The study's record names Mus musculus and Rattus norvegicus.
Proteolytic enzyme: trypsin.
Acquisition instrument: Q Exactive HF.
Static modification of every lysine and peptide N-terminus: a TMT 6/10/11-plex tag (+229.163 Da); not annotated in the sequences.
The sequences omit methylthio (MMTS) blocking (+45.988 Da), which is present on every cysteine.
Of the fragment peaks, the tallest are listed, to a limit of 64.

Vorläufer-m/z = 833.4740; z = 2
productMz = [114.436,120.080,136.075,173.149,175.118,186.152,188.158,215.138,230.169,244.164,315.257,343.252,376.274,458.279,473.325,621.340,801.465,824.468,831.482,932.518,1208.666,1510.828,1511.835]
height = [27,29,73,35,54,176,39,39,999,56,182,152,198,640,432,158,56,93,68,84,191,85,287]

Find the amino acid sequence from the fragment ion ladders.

The 2+ precursor at m/z 833.4740 corresponds to a neutral mass of 1664.933 Da.

y ladder as read from the C-terminus, with water plus a proton (19.018) as the base:
y1 376.274: +357.256 = K(+229.16)
y2 473.325: +97.051 = P
y? 932.518: +459.193 = an unassigned stretch
y? 1208.666: +276.148 = a gap (could be L/I + Y, in either order)
Between the last y ion and the whole peptide (MH+): 457.27 = a gap (could be D + L/I, or E + V, or M + P, after taking off the terminal +229.16, in either order)

b ladder as read from the N-terminus, with a proton (1.007) as the base:
b1 343.252: +342.245 = L/I with the terminal +229.16
b2 458.279: +115.027 = D
b3 621.340: +163.061 = Y

Joining the ladders at b 621.340 and y 932.518: 113.09 = L/I

The steps fix LDYL[459.193]PK, where a mass stands for residues that they leave open. L = Leu or Ile.

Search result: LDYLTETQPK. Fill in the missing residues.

459.193 Da is TETQ, whose residues add up to 459.197.
Total: 1664.939 Da calculated, 1664.933 Da from the precursor.

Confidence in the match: very strong
Marked peaks: 376.274 (y_1), 473.325 (y_2), 932.518 (y_6), 1208.666 (y_8), 343.252 (b_1), 458.279 (b_2), 621.340 (b_3), 315.257 (a_1), 824.468 (precursor-H2O(2+)), 215.138 (int LT), 136.075 (imm Y), 230.169 (intact tag)